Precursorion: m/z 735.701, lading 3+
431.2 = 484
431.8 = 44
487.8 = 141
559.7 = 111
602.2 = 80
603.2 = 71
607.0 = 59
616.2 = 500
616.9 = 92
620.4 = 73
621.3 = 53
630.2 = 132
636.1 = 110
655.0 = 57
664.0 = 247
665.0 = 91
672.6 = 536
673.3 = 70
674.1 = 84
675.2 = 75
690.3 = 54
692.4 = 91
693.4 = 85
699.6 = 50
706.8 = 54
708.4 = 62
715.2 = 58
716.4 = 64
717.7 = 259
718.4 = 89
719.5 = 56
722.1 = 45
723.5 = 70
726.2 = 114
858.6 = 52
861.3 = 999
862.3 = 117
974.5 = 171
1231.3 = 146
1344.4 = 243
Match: NTNDANSC(+57.02)QIIIPQNQVNR(+6.02), fairly high
PTMs: carbamidomethylation on C8 and a heavy SILAC label on R19; Theoretical neutral mass: 2204.0700 Da; Explained intensity: 64%; Cleavages seen: 5 of 18; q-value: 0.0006
Peak identities:
| m/z | ion |
|---|---|
| 861.3 | y7 |
| 672.6 | b12(2+) |
| 616.2 | b11(2+) |
| 431.2 | y7(2+) |
| 1344.4 | b12 |
| 974.5 | y8 |
| 1231.3 | b11 |
| 487.8 | y8(2+) |
| 630.2 | b6 |
| 862.3 | y7 M+1 |
| 559.7 | b10(2+) |
| 636.1 | y5 |
| 602.2 | a6 |
| 607.0 | b11-H2O(2+) |

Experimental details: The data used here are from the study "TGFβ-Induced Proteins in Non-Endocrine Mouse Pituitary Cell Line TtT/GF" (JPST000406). The specimen is from Mus musculus. Sample conditions: strain: TtT/GF; material: cultured cells; silac mix: vehicle (light) and SB431542 TGFβ receptor I inhibitor (heavy); fraction: fraction 7. Digestion: trypsin. The spectra were recorded on LTQ Orbitrap. Fragments were measured at unit resolution, so match them within 0.5 m/z.